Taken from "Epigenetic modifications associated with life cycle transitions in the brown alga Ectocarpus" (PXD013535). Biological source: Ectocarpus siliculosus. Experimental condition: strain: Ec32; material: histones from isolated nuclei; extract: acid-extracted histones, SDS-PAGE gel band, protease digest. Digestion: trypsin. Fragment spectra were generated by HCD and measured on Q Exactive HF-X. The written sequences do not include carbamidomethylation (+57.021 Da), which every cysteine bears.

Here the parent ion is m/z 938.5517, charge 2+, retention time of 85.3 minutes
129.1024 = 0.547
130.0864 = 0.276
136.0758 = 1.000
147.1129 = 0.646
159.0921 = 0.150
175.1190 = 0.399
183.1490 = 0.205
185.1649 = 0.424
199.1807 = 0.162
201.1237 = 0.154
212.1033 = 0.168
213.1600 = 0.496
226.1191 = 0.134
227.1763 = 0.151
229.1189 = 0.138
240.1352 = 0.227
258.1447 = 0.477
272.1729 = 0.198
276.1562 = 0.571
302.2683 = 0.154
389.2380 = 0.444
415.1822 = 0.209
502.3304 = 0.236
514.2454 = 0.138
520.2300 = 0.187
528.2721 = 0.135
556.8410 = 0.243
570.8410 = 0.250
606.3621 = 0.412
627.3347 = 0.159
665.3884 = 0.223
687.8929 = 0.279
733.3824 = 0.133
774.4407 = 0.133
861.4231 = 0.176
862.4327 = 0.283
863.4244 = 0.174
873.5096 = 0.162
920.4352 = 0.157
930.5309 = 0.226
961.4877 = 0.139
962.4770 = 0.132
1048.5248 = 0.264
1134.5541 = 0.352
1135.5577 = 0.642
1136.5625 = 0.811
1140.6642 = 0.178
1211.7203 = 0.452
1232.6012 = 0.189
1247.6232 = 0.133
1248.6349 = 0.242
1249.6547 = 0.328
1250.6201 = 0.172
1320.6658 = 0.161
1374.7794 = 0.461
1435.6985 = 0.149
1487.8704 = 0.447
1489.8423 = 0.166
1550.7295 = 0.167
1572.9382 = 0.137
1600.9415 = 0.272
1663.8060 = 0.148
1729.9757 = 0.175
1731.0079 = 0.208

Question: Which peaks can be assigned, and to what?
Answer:
y1 +K	147.1129
y2 +E	276.1562
y3 +I	389.2380
y4 +L	502.3304
y5 +Y	665.3884
b6	774.4407
b7 +V	873.5096
b8 +G	930.5309
b10 +PI	1140.6642
b10(2+)	570.8410
b11 +A	1211.7203
b11(2+)	606.3621
b12 +Y	1374.7794
b12(2+)	687.8929
b13 +L	1487.8704
b14 +I	1600.9415
b15 +E	1729.9757
y1-18	129.1024
y1-17	130.0864
y2-18	258.1447
y13-18	1489.8423
internal VL-28	185.1649
internal LI-28	199.1807
internal EV-28	201.1237
internal VL	213.1600
internal LI	227.1763
internal EV	229.1189
Imm-Y	136.0758

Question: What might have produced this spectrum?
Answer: LRVLYEVGPIAYLIEK, probability 98%

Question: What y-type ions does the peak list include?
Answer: y1, y2, y3, y4 and y5.